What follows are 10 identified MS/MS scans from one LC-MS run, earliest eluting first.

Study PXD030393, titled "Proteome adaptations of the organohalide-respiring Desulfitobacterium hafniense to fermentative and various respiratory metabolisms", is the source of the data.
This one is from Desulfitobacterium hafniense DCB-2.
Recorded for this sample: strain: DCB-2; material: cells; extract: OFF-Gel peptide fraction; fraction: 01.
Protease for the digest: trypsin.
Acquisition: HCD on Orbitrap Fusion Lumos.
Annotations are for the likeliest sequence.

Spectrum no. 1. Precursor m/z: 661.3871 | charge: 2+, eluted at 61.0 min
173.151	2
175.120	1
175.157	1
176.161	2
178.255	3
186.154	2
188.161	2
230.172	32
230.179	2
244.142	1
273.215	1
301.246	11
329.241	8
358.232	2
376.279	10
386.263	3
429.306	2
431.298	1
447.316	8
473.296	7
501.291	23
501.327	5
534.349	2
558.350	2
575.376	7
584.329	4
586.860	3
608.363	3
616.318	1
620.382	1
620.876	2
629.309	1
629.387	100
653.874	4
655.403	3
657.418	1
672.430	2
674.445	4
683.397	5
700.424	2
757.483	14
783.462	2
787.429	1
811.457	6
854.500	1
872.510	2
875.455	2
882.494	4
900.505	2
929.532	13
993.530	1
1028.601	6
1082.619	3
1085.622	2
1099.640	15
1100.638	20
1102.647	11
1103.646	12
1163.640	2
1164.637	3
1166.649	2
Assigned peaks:
- 376.279: y1 +K[TMT6plex]
- 447.316: y2 +A
- 575.376: y3 +Q
- 674.445: y4 +V
- 993.530: y7 +GDM[Oxidation]
- 329.241: b1 +[TMT6plex]-V
- 386.263: b2 +G
- 501.291: b3 +D
- 875.455: b6 +M[Oxidation]VQ
- 429.306: y2-H2O
- 558.350: y3-NH3
- 657.418: y4-NH3
- 757.483: y5-CH4SO
- 872.510: y6-CH4SO
- 929.532: y7-CH4SO
- 584.329: b4-CH4SO
- 683.397: b5-CH4SO
- 811.457: b6-CH4SO
- 882.494: b7-CH4SO
- 301.246: a1
- 473.296: a3
- 629.387: parent-CH4SO++
- 230.172: cleaved tag
Candidate: [TMT6plex]-VGDM[Oxidation]VQAK[TMT6plex], secure
Mods: a TMT 6/10/11-plex tag on the N-terminus, oxidation on M4 and a TMT 6/10/11-plex tag on K8 | Error: +9.0 ppm | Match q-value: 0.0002 | Organism: Desulfitobacterium hafniense

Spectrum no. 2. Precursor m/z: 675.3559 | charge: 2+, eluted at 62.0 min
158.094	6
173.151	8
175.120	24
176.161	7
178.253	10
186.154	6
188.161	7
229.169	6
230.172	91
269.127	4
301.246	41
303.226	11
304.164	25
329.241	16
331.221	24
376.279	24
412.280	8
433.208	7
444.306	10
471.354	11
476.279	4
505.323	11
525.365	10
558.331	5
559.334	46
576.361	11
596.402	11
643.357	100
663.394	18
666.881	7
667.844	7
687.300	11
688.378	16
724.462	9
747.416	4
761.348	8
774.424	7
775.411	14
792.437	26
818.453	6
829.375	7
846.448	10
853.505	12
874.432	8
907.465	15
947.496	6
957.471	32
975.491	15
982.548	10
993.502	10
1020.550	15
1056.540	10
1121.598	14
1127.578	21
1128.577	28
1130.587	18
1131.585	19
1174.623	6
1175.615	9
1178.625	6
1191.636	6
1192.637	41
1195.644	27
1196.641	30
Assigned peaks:
- 175.120: y1 +R
- 304.164: y2 +E
- 433.208: y3 +E
- 761.348: y6 +AQE
- 874.432: y7 +I
- 329.241: b1 +[TMT6plex]-V
- 476.279: b2 +M[Oxidation]
- 158.094: y1-NH3
- 957.471: y8-CH4SO
- 412.280: b2-CH4SO
- 525.365: b3-CH4SO
- 596.402: b4-CH4SO
- 724.462: b5-CH4SO
- 853.505: b6-CH4SO
- 982.548: b7-CH4SO
- 301.246: a1
- 643.357: parent-CH4SO++
- 230.172: cleaved tag
Candidate: [TMT6plex]-VM[Oxidation]IAQEEER, probable
Mods: a TMT 6/10/11-plex tag on the N-terminus and oxidation on M2 | Error: +8.4 ppm | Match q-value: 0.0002 | Organism: Desulfitobacterium hafniense

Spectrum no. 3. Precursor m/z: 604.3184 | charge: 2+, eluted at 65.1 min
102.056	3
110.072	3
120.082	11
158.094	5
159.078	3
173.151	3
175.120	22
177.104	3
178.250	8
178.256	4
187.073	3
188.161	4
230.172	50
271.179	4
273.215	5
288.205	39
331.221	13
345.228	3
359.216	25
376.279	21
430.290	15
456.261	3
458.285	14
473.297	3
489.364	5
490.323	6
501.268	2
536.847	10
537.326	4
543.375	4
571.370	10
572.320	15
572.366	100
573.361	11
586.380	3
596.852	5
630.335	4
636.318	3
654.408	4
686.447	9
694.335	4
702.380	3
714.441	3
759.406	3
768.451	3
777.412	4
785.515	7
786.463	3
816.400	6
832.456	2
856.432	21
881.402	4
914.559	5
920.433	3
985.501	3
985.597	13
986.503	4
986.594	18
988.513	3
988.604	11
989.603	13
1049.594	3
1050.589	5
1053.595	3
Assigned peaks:
- 175.120: y1 +R
- 288.205: y2 +L
- 702.380: y6
- 359.216: b1 +[TMT6plex]-E
- 920.433: b6
- 158.094: y1-NH3
- 271.179: y2-NH3
- 856.432: b6-CH4SO
- 331.221: a1
- 572.320: parent-CH4SO++
- 102.056: Imm-E
- 230.172: cleaved tag
Candidate: [TMT6plex]-EM[Oxidation]LEGDLR, secure
Mods: a TMT 6/10/11-plex tag on the N-terminus and oxidation on M2 | Error: +8.7 ppm | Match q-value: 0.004 | Organism: Desulfitobacterium hafniense

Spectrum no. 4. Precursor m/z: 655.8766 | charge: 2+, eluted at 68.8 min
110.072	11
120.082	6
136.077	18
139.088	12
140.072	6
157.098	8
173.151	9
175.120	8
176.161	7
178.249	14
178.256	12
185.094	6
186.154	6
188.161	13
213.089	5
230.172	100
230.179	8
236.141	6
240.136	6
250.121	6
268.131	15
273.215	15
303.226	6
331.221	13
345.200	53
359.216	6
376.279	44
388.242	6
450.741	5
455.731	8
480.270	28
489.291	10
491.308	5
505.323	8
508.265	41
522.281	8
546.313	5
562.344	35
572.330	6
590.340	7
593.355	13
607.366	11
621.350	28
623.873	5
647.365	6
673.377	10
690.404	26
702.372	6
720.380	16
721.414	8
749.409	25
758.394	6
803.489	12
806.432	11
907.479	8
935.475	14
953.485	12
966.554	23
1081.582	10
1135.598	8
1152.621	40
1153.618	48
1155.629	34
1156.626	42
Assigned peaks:
- 376.279: y1 +K[TMT6plex]
- 505.323: y2 +E
- 562.344: y3 +G
- 690.404: y4 +Q
- 803.489: y5 +L
- 966.554: y6 +Y
- 345.200: b1 +[TMT6plex]-D
- 508.265: b2 +Y
- 621.350: b3 +L
- 749.409: b4 +Q
- 806.432: b5 +G
- 935.475: b6 +E
- 673.377: y4-NH3
- 480.270: a2
- 593.355: a3
- 721.414: a4
- 907.479: a6
- 647.365: parent-NH3++
- 136.077: Imm-Y
- 230.172: cleaved tag
Candidate: [TMT6plex]-DYLQGEK[TMT6plex], secure
Mods: a TMT 6/10/11-plex tag on the N-terminus and a TMT 6/10/11-plex tag on K7 | Error: +7.8 ppm | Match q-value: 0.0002 | Organism: Desulfitobacterium hafniense

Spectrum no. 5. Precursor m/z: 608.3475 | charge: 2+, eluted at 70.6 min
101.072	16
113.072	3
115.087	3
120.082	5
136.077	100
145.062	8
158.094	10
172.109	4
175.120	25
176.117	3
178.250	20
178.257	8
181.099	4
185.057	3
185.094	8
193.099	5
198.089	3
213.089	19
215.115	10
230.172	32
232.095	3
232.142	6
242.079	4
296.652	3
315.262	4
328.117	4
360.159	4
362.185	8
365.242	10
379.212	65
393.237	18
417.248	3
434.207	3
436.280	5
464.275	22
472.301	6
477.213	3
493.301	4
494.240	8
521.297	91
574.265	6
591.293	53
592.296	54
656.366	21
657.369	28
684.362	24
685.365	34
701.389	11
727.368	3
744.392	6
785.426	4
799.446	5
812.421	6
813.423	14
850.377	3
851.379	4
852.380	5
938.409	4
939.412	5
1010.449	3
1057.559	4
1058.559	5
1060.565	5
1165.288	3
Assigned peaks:
- 175.120: y1 +R
- 417.248: y3 +IE
- 744.392: y6 +PTE
- 472.301: b2 +[TMT6plex]-IE
- 799.446: b5 +PTE
- 158.094: y1-NH3
- 727.368: y6-NH3
- 315.262: a1
- 230.172: cleaved tag
Candidate: [TMT6plex]-IEPTEIER, probable
Mods: a TMT 6/10/11-plex tag on the N-terminus | Error: +7.8 ppm | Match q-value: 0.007 | Organism: Desulfitobacterium hafniense
Likely interfering peptide: [TMT6plex]-YAGYQASGSDPDFGR (3+, m/z 607.29): y2 232.142, y3 379.212, b2 464.275, y4 494.240, b3 521.297, y5 591.293, b4 684.362, b5 812.421, y8 850.377

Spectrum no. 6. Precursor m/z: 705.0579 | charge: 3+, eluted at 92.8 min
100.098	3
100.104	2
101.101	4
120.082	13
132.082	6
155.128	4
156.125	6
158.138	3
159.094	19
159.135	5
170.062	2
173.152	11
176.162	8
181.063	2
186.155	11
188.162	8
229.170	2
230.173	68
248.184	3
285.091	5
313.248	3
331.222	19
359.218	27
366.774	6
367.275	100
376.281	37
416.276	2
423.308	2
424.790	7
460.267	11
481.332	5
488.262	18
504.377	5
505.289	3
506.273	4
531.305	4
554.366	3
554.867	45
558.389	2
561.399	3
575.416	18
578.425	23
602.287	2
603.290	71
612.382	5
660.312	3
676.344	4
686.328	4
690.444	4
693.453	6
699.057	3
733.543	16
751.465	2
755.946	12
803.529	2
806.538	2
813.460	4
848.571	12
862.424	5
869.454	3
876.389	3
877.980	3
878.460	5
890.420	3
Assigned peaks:
- 376.281: y1 +K[TMT6plex]
- 733.543: y2 +K[TMT6plex]
- 367.275: y2++
- 848.571: y3 +D
- 424.790: y3++
- 481.332: y4++ +I
- 554.867: y5++ +F
- 612.382: y6++ +D
- 755.946: y8++ +TW
- 813.460: y9++ +D
- 877.980: y10++ +E
- 359.218: b1 +[TMT6plex]-E
- 488.262: b2 +E
- 603.290: b3 +D
- 890.420: b5 +TW
- 869.454: b10++
- 416.276: y3-NH3++
- 686.328: b4-H2O
- 331.222: a1
- 460.267: a2
- 862.424: a5
- 699.057: parent-H2O+++
- 120.082: Imm-F
- 159.094: Imm-W
- 230.173: cleaved tag
Candidate: [TMT6plex]-EEDTWDFIDK[TMT6plex]K[TMT6plex], secure
Mods: a TMT 6/10/11-plex tag on the N-terminus, a TMT 6/10/11-plex tag on K10 and a TMT 6/10/11-plex tag on K11 | Error: +8.1 ppm | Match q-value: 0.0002 | Organism: Desulfitobacterium hafniense

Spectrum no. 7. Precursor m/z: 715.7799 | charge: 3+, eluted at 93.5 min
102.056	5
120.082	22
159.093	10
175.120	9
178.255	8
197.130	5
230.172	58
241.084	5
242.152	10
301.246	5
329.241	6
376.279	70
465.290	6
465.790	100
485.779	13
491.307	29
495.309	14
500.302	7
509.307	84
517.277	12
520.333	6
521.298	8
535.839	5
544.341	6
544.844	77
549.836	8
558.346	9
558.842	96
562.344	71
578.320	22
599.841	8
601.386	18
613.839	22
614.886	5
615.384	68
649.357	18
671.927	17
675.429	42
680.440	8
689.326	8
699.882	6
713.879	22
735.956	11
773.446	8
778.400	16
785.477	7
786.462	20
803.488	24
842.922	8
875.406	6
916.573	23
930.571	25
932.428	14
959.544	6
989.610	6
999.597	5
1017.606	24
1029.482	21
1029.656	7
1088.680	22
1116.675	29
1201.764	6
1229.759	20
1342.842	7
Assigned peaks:
- 376.279: y1 +K[TMT6plex]
- 491.307: y2 +D
- 562.344: y3 +A
- 675.429: y4 +I
- 803.488: y5 +Q
- 916.573: y6 +I
- 1029.656: y7 +I
- 329.241: b1 +[TMT6plex]-V
- 930.571: b4 +K[TMT6plex]ED
- 465.790: b4++
- 1017.606: b5 +S
- 509.307: b5++
- 1116.675: b6 +V
- 558.842: b6++
- 1229.759: b7 +I
- 615.384: b7++
- 1342.842: b8 +I
- 671.927: b8++
- 735.956: b9++ +Q
- 785.477: y5-H2O
- 786.462: y5-NH3
- 999.597: b5-H2O
- 500.302: b5-H2O++
- 549.836: b6-H2O++
- 301.246: a1
- 989.610: a5
- 1088.680: a6
- 1201.764: a7
- 242.152: int(IQ)
- 102.056: Imm-E
- 230.172: cleaved tag
Candidate: [TMT6plex]-VK[TMT6plex]EDSVIIQIADK[TMT6plex], secure
Mods: a TMT 6/10/11-plex tag on the N-terminus, a TMT 6/10/11-plex tag on K2 and a TMT 6/10/11-plex tag on K13 | Error: +7.2 ppm | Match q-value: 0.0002 | Organism: Desulfitobacterium hafniense

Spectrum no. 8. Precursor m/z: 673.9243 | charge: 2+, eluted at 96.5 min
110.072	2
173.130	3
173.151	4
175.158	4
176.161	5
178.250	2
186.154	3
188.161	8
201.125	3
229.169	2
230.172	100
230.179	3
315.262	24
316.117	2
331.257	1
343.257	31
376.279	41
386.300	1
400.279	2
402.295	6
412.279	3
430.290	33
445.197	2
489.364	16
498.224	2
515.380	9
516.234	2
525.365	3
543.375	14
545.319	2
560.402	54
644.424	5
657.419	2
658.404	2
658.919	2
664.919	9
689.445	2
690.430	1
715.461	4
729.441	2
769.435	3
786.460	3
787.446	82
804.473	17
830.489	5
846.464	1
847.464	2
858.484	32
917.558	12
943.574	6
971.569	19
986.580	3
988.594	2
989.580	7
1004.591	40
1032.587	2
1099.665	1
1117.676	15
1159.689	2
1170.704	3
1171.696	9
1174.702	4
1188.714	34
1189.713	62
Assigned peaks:
- 376.279: y1 +K[TMT6plex]
- 489.364: y2 +L
- 560.402: y3 +A
- 804.473: y5 +ED
- 917.558: y6 +L
- 1004.591: y7 +S
- 343.257: b1 +[TMT6plex]-L
- 430.290: b2 +S
- 543.375: b3 +L
- 787.446: b5 +ED
- 858.484: b6 +A
- 971.569: b7 +L
- 657.419: y4-H2O
- 658.404: y4-NH3
- 786.460: y5-H2O
- 986.580: y7-H2O
- 412.279: b2-H2O
- 525.365: b3-H2O
- 769.435: b5-H2O
- 315.262: a1
- 402.295: a2
- 515.380: a3
- 830.489: a6
- 943.574: a7
- 664.919: parent-H2O++
- 173.130: int(SL-CO)
- 201.125: int(SL)
- 316.117: int(EDA)
- 445.197: int(SLED)
- 230.172: cleaved tag
Candidate: [TMT6plex]-LSLEDALK[TMT6plex], secure
Mods: a TMT 6/10/11-plex tag on the N-terminus and a TMT 6/10/11-plex tag on K8 | Error: +8.7 ppm | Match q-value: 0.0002 | Organism: Desulfitobacterium hafniense

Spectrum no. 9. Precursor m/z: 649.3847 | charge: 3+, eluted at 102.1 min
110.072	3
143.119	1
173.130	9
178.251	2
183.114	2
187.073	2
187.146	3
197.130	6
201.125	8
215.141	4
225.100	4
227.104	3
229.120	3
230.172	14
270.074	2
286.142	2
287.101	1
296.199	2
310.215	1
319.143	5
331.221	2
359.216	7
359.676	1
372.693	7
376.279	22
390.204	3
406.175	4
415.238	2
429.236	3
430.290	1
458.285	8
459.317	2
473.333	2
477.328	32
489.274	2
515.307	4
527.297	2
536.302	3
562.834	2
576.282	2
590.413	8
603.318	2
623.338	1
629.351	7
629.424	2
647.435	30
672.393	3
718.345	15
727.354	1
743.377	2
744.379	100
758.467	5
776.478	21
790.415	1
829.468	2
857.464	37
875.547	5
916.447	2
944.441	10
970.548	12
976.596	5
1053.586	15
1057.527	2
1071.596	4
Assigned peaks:
- 376.279: y1 +K[TMT6plex]
- 477.328: y2 +T
- 590.413: y3 +L
- 647.435: y4 +G
- 776.478: y5 +E
- 875.547: y6 +V
- 976.596: y7 +T
- 359.216: b1 +[TMT6plex]-E
- 458.285: b2 +V
- 515.307: b3 +G
- 629.351: b4 +N
- 744.379: b5 +D
- 857.464: b6 +I
- 970.548: b7 +L
- 1071.596: b8 +T
- 459.317: y2-H2O
- 629.424: y4-H2O
- 758.467: y5-H2O
- 727.354: b5-NH3
- 1053.586: b8-H2O
- 331.221: a1
- 430.290: a2
- 829.468: a6
- 173.130: int(TV-CO)
- 183.114: int(TV-H2O)
- 187.073: int(EG)
- 187.146: int(LT-CO)
- 197.130: int(LT-H2O)
- 201.125: int(TV)
- 215.141: int(LT)
- 229.120: int(DI)
- 286.142: int(VEG)
- 287.101: int(GND)
- 230.172: cleaved tag
Candidate: [TMT6plex]-EVGNDILTVEGLTK[TMT6plex], secure
Mods: a TMT 6/10/11-plex tag on the N-terminus and a TMT 6/10/11-plex tag on K14 | Error: +9.5 ppm | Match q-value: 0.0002 | Organism: Desulfitobacterium hafniense

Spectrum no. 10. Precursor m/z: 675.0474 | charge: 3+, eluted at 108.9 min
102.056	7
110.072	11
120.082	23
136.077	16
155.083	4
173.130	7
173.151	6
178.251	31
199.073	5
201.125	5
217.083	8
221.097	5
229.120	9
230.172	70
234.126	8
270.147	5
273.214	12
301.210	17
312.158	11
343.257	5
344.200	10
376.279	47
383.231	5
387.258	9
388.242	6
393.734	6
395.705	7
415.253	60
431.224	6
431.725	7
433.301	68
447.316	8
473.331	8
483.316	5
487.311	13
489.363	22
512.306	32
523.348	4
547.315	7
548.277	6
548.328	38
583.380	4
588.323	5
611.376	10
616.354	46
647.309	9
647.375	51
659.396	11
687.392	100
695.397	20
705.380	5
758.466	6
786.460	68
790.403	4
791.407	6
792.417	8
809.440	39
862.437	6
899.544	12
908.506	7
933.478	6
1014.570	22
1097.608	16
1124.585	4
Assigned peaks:
- 376.279: y1 +K[TMT6plex]
- 433.301: y2 +G
- 548.328: y3 +D
- 695.397: y4 +F
- 809.440: y5 +N
- 908.506: y6 +V
- 1124.585: y8 +DT
- 388.242: b2 +[TMT6plex]-TG
- 487.311: b3 +V
- 616.354: b4 +E
- 687.392: b5 +A
- 786.460: b6 +V
- 899.544: b7 +L
- 1014.570: b8 +D
- 792.417: y5-NH3
- 1097.608: b9-H2O
- 659.396: a5
- 758.466: a6
- 173.130: int(TV-CO)
- 199.073: int(DT-H2O)
- 201.125: int(TV)
- 217.083: int(DT)
- 229.120: int(VE)
- 102.056: Imm-E
- 120.082: Imm-F
- 230.172: cleaved tag
Candidate: [TMT6plex]-TGVEAVLDTVNFDGK[TMT6plex], secure
Mods: a TMT 6/10/11-plex tag on the N-terminus and a TMT 6/10/11-plex tag on K15 | Error: +8.1 ppm | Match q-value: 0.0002 | Organism: Desulfitobacterium hafniense